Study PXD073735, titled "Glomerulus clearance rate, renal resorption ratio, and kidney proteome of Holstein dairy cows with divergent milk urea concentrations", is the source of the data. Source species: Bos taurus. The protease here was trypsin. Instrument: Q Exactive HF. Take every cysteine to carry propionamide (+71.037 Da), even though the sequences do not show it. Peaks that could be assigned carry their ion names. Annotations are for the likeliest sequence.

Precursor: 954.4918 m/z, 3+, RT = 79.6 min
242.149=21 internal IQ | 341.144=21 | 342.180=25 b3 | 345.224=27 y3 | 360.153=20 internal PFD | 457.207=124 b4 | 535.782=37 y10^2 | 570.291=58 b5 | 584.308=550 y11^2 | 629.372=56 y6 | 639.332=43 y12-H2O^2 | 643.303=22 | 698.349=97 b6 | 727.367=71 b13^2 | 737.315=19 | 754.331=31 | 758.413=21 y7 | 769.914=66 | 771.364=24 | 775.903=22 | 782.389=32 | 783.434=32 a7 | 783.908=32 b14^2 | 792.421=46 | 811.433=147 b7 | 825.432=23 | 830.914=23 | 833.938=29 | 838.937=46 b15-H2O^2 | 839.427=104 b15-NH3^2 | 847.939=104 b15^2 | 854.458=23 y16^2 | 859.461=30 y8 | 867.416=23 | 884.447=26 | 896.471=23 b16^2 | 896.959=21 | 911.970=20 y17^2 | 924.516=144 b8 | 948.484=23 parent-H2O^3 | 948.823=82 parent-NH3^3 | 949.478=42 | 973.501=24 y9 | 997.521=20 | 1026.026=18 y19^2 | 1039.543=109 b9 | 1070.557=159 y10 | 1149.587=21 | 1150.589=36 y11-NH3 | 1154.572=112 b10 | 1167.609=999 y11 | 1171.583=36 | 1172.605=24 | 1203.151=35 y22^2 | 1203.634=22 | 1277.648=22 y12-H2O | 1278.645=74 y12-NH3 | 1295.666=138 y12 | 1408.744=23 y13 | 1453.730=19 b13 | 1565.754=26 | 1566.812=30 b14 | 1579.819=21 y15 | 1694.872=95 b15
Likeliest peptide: PPFDIQIIDDKGNIQPPNTEGNIGIR, very high
Mods: none | Molecular formula: C126H201N35O41 | Matched intensity: 86% | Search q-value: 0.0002 | Protein: Acyl-coenzyme A synthetase ACSM1, mitochondrial (ACSM1, Q9BEA2) | Position in protein: 394-419 | Taxon: Bos taurus | Observed mass: 2860.454 Da